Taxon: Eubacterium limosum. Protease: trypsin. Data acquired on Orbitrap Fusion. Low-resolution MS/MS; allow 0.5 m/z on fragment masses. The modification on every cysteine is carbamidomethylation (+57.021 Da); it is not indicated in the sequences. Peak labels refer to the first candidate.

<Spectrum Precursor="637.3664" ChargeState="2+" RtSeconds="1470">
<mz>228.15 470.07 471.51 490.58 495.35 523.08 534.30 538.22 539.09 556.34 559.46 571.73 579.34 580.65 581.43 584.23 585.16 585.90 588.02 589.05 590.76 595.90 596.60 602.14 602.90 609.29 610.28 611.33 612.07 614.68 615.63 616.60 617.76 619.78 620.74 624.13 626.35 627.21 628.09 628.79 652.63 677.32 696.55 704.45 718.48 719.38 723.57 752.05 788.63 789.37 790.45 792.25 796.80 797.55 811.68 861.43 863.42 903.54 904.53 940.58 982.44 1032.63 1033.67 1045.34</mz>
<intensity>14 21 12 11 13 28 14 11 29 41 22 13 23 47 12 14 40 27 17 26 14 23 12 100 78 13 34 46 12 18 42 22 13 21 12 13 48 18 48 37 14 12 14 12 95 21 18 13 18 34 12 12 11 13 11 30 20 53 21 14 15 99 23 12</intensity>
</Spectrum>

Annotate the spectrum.
y6	718.48
y7	789.37
y8	903.54
y9	1032.63
b5	556.34
precursor-H2O 2+	628.09
y6 13C	719.38
y7 13C	790.45
y8 13C	904.53
y9 13C	1033.67

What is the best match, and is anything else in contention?
LKENAPLFSVR
Probability correct: 99%